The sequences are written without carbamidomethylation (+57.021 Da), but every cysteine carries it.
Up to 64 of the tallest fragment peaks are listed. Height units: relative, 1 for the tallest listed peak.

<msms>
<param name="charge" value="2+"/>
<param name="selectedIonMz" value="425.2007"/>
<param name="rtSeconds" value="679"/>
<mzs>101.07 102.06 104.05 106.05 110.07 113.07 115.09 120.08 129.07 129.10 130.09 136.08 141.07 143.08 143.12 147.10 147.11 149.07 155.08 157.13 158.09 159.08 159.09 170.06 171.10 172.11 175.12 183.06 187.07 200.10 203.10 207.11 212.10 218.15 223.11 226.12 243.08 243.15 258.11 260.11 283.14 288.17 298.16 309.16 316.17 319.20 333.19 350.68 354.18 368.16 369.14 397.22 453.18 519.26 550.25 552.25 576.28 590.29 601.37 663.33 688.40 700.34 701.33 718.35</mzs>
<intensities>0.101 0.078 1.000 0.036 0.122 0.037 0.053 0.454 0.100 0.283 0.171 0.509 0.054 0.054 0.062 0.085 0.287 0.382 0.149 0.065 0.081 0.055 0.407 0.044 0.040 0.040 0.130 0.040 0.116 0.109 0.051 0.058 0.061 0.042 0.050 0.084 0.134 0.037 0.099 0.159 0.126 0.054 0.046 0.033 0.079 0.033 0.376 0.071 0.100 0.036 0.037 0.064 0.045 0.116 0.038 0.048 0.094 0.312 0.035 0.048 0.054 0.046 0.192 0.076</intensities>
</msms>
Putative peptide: MQAGEWK
Assignment confidence: confident, 99%
Competing matches: none close
Molecular formula: C37H56N10O11S
Error: +2.1 ppm
Share of listed intensity explained: 55%
Cleavages seen: 5 of 6
From protein: Rieske domain-containing protein (CHLRE_04g219450v5, A0A2K3DU59)
Precursor neutral mass: 848.387 Da
Identified fragments: Q immonium 101.07 | E immonium 102.06 | M immonium 104.05 | AG internal 129.07 | y1-H2O 129.10 | y1-NH3 130.09 | y1 147.11 | GE-CO internal 159.08 | W immonium 159.09 | QA-CO internal 172.11 | GE internal 187.07 | QA internal 200.10 | b2-NH3 243.08 | AGE internal 258.11 | b2 260.11 | y2-NH3 316.17 | y2 333.19 | y6-H2O++ 350.68 | y4 519.26 | y5 590.29 | y6-H2O 700.34 | y6-NH3 701.33 | y6 718.35

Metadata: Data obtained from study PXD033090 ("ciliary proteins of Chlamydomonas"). Sampled organism(s): Chlamydomonas reinhardtii. The study asks how different transition zone proteins control the protein composition of cilia in Chlamydomonas reinhardtii. Cilia were isolated from wild type and three transition zone mutants (tctn1, cep290, nphp4) and profiled by label-free proteomics. Proteolysis: trypsin. Spectra were acquired by HCD fragmentation; the instrument was Q Exactive HF.